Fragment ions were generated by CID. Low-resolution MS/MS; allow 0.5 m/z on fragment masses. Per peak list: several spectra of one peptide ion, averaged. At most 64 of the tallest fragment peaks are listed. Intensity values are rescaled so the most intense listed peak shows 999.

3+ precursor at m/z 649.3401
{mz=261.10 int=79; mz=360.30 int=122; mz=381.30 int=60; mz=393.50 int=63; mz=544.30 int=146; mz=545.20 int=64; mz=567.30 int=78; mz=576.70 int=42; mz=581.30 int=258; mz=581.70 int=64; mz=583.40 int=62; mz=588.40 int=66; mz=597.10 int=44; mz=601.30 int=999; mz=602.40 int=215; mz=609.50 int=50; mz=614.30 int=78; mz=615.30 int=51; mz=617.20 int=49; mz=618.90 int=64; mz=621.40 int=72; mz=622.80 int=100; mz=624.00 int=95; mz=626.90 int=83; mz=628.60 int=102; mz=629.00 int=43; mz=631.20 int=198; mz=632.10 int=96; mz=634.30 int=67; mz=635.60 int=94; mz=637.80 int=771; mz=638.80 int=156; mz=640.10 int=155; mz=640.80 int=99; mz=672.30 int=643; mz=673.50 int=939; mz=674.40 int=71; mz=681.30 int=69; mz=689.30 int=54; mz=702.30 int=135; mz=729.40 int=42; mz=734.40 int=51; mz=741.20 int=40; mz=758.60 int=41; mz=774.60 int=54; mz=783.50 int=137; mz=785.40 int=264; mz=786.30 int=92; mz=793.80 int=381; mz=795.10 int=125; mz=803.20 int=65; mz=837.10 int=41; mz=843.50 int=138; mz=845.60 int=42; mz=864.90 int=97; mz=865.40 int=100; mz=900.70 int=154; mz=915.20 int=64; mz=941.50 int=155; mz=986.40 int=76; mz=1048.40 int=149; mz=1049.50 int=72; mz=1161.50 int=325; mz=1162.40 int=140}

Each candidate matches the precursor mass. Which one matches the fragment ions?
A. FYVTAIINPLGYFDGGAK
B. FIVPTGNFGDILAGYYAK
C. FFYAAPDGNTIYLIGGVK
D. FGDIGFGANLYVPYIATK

FIVPTGNFGDILAGYYAK, option B. b and y ions that find a matching peak: 0 for A, 15 for B, 2 for C and 1 for D.

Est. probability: 0.99
Assigned peaks: y5 601.30 | b13²⁺ 673.50 | b12²⁺ 637.80 | y6 672.30 | y15²⁺ 793.80 | b11 1161.50 | y7 785.40 | b11²⁺ 581.30 | y5 M+1 602.40 | b17²⁺ 900.70 | b10 1048.40 | y4 544.30 | b11 M+1 1162.40 | y16²⁺ 843.50 | b15²⁺ 783.50 | b14²⁺ 702.30 | b3 360.30 | b16²⁺ 865.40 | y7 M+1 786.30 | b2 261.10 | b10 M+1 1049.50 | y4 M+1 545.20 | y3 381.30 | y11²⁺ 609.50 | b12-H2O²⁺ 629.00 | b7 729.40